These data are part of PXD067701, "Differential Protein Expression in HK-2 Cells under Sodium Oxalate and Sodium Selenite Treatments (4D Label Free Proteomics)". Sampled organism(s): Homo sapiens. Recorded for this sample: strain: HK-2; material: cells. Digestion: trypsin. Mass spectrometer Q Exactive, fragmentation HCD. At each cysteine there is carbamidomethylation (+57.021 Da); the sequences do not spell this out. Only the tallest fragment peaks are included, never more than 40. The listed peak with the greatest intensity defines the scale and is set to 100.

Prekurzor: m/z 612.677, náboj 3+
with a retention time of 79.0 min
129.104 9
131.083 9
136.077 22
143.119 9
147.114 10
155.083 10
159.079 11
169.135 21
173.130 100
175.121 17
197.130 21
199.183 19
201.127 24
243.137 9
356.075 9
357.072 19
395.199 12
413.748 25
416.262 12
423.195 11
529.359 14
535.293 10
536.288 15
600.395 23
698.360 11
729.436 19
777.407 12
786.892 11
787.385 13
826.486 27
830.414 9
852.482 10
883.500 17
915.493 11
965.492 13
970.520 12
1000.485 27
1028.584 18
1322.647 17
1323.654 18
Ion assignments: 175.121 y1; 413.748 y7 2+; 416.262 y3; 423.195 b4-NH3; 529.359 y4; 535.293 b5-H2O; 536.288 b5-NH3; 600.395 y5; 729.436 y6; 777.407 b7-H2O; 826.486 y7; 883.500 y8; 970.520 y9
Likeliest peptide: QPDVILEASGPEAIQIR [90%]
Modifications: none | Formula: C80H134N22O27 | Calculated mass: 1834.9789 Da | Matched intensity: 31% | Bond coverage: 8 of 16 | From protein: Utrophin (UTRN, P46939) | Position in protein: 1931-1947 | Species: Homo sapiens | Order not fixed by the main ion series: Q1-A8, Q15-I16